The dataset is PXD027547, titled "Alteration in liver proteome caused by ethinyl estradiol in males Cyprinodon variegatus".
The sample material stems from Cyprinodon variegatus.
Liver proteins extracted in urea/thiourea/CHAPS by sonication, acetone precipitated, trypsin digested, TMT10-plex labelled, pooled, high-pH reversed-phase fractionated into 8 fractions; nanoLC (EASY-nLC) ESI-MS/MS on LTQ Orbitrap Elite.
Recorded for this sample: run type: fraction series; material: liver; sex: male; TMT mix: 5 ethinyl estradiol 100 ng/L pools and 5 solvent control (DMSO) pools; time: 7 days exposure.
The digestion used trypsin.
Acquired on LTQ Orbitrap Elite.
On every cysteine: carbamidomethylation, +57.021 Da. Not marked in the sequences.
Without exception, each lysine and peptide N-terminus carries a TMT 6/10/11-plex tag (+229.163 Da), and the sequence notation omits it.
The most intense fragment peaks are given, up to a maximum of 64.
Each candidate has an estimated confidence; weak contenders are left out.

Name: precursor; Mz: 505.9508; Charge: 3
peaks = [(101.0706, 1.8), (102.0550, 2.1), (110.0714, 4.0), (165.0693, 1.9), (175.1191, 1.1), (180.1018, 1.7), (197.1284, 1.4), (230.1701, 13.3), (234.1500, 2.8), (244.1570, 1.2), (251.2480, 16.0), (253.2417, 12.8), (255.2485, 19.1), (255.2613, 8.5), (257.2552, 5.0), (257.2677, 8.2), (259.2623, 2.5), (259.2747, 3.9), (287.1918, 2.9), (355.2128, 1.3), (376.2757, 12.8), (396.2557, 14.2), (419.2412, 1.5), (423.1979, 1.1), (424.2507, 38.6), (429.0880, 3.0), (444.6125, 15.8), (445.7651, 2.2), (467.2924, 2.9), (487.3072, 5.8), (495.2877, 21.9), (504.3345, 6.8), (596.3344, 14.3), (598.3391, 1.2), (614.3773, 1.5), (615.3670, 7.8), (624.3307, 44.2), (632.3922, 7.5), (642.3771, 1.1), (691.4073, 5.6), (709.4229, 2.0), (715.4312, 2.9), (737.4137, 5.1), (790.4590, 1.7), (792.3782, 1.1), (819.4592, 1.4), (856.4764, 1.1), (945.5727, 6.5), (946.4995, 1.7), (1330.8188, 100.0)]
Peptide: GHAELM[Oxidation]QQK
Estimated confidence: secure, 99%
Mods: oxidation on M6
Elemental formula: C59[13C]8H112N16[15N]2O19S
Theoretical neutral mass: 1514.8281 Da
Error: +1.6 ppm
Share of listed intensity explained: 48%
Bonds covered: 8 of 8
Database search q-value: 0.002
Neutral mass: 1514.831 Da
Residues the ladder does not order: none
Fragment annotation:
624.3307,b4
424.2507,b2
495.2877,b3
596.3344,a4
396.2557,a2
230.1701,intact tag
376.2757,y1
615.3670,y3-NH3
632.3922,y3
504.3345,y2
487.3072,y2-NH3
737.4137,b5
110.0714,H immonium
715.4312,y4-CH4SO
287.1918,b1
467.2924,a3
102.0550,E immonium
709.4229,a5
101.0706,Q immonium
244.1570,y2-NH3++